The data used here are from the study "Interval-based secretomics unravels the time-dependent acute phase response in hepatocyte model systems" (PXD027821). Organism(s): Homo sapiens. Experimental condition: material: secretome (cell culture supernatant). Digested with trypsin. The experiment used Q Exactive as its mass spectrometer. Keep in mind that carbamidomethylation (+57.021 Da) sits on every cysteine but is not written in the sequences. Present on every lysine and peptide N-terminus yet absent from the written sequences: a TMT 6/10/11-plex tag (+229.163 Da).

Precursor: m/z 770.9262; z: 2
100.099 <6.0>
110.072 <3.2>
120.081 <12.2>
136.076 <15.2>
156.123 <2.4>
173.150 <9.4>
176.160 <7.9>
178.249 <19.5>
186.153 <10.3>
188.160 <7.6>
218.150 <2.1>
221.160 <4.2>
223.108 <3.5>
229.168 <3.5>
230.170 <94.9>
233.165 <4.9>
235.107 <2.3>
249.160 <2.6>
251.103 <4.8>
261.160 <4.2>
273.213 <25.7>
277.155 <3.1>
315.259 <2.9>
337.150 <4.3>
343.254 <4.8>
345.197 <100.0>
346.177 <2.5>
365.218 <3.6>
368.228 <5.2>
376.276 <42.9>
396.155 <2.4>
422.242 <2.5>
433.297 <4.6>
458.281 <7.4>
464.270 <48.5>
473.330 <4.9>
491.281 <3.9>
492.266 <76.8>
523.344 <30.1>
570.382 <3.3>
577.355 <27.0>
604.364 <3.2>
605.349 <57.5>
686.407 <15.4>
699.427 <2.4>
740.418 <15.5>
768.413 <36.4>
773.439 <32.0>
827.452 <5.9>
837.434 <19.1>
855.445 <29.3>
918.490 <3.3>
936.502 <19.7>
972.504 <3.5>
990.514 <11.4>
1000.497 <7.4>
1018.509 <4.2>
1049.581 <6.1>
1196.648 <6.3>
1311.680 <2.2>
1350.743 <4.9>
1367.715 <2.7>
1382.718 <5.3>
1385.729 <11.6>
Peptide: DFLYSYFK [99%]
Theoretical neutral mass: 1539.8379 Da
Cleavages seen: 7 of 7
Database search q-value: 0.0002
Protein's organism: Homo sapiens
Precursor neutral mass: 1539.838 Da
Matched peaks:
376.276 → y(1) +K
523.344 → y(2) +F
686.407 → y(3) +Y
773.439 → y(4) +S
936.502 → y(5) +Y
1049.581 → y(6) +L
1196.648 → y(7) +F
345.197 → b(1) +D
492.266 → b(2) +F
605.349 → b(3) +L
768.413 → b(4) +Y
855.445 → b(5) +S
1018.509 → b(6) +Y
918.490 → y(5)-H2O
837.434 → b(5)-H2O
1000.497 → b(6)-H2O
464.270 → a(2)
577.355 → a(3)
740.418 → a(4)
827.452 → a(5)
990.514 → a(6)
223.108 → int. YS-CO
233.165 → int. FL-CO
249.160 → int. LY-CO
251.103 → int. YS
261.160 → int. FL
277.155 → int. LY
120.081 → immonium F
136.076 → immonium Y
230.170 → tag ion